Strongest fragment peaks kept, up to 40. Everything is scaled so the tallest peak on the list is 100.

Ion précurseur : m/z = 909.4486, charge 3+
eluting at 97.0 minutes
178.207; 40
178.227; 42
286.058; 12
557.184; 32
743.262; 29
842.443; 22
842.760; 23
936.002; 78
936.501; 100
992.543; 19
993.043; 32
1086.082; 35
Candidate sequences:
  (pyro)-QGDTGDWIGTFLGHKGAVWGATLNK(gg) (0.30)
  (pyro)-QGDTGDWIGTFLGHK(gg)GAVWGATLNK (0.30)
  something unlisted (0.40)
Positional isomers that this scan does not fully resolve.
Measured neutral mass: 2725.324 Da
Peak annotations, taking the likeliest candidate:
m/z 936.002: y(17)^2
m/z 992.543: y(18)^2
m/z 557.184: b(6)
m/z 743.262: b(7)
m/z 936.501: y(17)^2 iso1
m/z 993.043: y(18)^2 iso1

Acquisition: Taxon: Homo sapiens. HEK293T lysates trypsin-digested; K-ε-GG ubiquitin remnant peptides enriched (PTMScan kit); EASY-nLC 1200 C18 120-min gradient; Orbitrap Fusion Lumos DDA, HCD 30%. Recorded for this sample: strain: HEK293T; material: cells; extract: K-ε-GG ubiquitin remnant peptide enrichment. Peptides were generated by digestion with trypsin. The mass spectrometer used was Orbitrap Fusion Lumos, with HCD as the fragmentation method.